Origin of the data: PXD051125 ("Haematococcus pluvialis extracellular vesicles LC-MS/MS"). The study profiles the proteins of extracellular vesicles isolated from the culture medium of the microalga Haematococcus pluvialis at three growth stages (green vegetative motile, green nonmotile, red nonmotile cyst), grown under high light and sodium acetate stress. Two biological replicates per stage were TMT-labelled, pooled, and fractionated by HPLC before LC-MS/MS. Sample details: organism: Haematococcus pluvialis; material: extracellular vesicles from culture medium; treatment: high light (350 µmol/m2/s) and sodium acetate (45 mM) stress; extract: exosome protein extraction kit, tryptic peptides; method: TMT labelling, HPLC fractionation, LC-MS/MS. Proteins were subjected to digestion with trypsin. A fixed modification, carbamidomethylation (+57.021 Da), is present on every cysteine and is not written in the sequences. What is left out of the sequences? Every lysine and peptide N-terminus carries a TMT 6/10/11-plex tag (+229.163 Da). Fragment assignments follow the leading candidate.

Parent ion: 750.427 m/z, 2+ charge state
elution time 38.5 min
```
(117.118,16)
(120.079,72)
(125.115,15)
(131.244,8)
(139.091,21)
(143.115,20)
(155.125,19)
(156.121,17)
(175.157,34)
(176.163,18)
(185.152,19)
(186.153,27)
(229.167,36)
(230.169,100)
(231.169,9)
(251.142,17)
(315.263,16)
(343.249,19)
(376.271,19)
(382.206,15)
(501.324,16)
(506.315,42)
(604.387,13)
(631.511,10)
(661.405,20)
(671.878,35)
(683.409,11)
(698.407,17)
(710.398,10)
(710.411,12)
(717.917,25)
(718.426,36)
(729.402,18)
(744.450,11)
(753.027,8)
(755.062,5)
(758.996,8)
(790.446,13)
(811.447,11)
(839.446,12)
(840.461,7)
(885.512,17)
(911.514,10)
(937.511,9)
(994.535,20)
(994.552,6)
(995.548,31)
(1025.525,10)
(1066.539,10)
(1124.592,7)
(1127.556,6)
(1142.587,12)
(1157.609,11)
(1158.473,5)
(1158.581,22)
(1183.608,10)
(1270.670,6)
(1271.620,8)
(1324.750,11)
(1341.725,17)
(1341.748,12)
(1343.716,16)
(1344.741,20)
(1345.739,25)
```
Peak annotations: [(376.271, "y1"), (604.387, "y3"), (661.405, "y4"), (790.446, "y5"), (937.511, "y6"), (994.535, "y7"), (1157.609, "y8"), (343.249, "b1"), (506.315, "b2"), (710.411, "b4"), (839.446, "b5"), (1025.525, "b7"), (1124.592, "b8"), (315.263, "a1"), (811.447, "a5"), (120.079, "immonium F"), (230.169, "intact tag")]
Best hit: IYGFEGEVK
How sure: near certain
Other candidates: nothing close
PTMs: only the fixed ones; Molecular formula: C65[13C]8H112N12[15N]2O19; Monoisotopic mass: 1498.8437 Da; Explained intensity: 35%; Order taken from the database: none